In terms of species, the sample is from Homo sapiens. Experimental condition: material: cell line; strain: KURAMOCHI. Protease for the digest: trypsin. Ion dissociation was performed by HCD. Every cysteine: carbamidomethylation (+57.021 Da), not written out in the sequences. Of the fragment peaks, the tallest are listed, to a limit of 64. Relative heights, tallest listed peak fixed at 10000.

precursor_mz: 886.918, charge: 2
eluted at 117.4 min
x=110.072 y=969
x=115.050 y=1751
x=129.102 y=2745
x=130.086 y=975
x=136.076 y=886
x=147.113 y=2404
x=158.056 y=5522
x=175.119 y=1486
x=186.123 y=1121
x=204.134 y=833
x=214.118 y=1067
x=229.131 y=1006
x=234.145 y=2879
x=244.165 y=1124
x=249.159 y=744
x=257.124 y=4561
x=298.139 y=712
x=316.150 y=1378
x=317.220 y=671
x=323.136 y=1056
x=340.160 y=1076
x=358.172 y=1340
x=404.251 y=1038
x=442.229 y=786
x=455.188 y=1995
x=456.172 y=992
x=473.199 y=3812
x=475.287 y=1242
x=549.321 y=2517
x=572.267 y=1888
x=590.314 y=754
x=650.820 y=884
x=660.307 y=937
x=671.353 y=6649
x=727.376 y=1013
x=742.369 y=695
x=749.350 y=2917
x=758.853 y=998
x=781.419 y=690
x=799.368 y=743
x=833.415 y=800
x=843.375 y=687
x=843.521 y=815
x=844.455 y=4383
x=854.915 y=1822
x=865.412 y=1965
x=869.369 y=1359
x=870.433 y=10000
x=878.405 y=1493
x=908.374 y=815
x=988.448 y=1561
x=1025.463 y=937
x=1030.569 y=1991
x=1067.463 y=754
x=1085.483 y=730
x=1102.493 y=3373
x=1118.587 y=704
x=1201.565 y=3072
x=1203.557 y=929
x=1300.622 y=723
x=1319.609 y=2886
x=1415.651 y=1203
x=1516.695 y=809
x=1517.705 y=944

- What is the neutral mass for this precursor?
  1771.821 Da, which is the difference m/z − 1.00728 multiplied by 2.

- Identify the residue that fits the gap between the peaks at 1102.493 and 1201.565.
  Gap: 99.072 | Match: valine (V) | Residue mass: 99.068

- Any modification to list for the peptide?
  Yes; carbamylation on the N-terminus.

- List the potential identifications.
  [Carbamyl]-NVTDVVNTCHDAGISK, 0.99

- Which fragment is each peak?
  y1 at 147.113, y2 at 234.145, y4 at 404.251, y5 at 475.287, y6 at 590.314, y7 at 727.376, y9 at 988.448, y10 at 1102.493, y11 at 1201.565, y12 at 1300.622, y12(2+) at 650.820, y13 at 1415.651, y14 at 1516.695, y14(2+) at 758.853, b1 at 158.056, b2 at 257.124, b3 at 358.172, b4 at 473.199, b5 at 572.267, y1-H2O at 129.102, y1-NH3 at 130.086, b3-H2O at 340.160, b4-H2O at 455.188, b4-NH3 at 456.172, a2 at 229.131, precursor-NH3(2+) at 878.405, internal VN-CO at 186.123, internal VN at 214.118, internal VTD-H2O at 298.139, internal VTD at 316.150, H immonium at 110.072, y14 M+1 at 1517.705

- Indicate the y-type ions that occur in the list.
  y1, y2, y4, y5, y6, y7, y9, y10, y11, y12, y13 and y14.

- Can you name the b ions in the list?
  b1, b2, b3, b4 and b5.

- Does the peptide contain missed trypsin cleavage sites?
  None present.

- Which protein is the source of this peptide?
  RNA-splicing ligase RtcB homolog (RTCB, Q9Y3I0), residues 477 to 492.